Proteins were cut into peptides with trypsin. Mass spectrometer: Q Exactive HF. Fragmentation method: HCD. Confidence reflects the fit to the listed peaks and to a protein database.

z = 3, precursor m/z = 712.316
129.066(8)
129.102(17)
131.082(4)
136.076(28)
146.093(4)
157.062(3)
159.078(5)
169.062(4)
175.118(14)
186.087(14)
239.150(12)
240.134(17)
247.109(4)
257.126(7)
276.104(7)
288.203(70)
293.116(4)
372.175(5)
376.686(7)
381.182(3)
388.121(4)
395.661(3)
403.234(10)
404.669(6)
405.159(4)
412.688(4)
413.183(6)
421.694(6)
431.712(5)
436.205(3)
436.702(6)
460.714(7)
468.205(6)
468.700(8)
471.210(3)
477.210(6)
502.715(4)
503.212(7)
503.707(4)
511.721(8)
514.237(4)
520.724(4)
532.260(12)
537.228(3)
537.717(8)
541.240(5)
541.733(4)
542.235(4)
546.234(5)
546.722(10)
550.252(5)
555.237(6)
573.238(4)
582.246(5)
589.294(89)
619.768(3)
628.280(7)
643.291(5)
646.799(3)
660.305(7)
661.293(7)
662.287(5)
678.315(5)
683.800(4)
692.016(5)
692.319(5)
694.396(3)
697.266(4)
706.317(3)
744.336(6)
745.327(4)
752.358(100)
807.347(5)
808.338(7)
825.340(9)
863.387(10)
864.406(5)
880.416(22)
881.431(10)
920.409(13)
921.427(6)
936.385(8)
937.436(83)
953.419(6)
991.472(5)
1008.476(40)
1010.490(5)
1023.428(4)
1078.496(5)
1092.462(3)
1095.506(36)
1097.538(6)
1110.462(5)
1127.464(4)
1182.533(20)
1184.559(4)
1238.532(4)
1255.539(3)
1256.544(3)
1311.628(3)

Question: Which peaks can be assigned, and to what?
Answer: 752.358 y6; 589.294 y5; 937.436 y8; 288.203 y2; 1008.476 y9; 1095.506 y10; 136.076 immonium Y; 880.416 y7; 1182.533 y11; 240.134 b2-NH3; 186.087 internal GQ; 175.118 y1; 920.409 y8-NH3; 239.150 b2-H2O; 403.234 y3; 863.387 y7-NH3; 825.340 b6; 129.066 internal AG; 936.385 b7-NH3; 511.721 b8-H2O(2+); 468.700 b7-NH3(2+); 460.714 y8-NH3(2+); 276.104 internal M(+15.99)Q; 257.126 internal AGQ; 376.686 y6(2+); 661.293 b5-NH3; 660.305 b5-H2O; 953.419 b7; 477.210 b7(2+); 468.205 b7-H2O(2+); 413.183 b6(2+); 555.237 b9-H2O(2+); 404.669 b6-NH3(2+); 431.712 y7-H2O(2+); 550.252 internal KYEE; 1110.462 b9-NH3; 678.315 b5; 1078.496 y10-NH3; 807.347 b6-H2O; 159.078 internal SA; 131.082 internal SA-CO; 1023.428 b8-NH3; 520.724 b8(2+); 1127.464 b9; 293.116 internal YE; 1256.544 b11 iso1; 1255.539 b11; 706.317 p-H2O(3+); 646.799 y12-H2O(2+)

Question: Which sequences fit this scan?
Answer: QKYEEM(+15.99)QSSAGQYGEDLR
Reliability: firm, 99%

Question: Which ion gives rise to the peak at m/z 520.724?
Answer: Identity of m/z 520.724: b8(2+) - the first 8 residues (QKYEEMQS), charge 2+.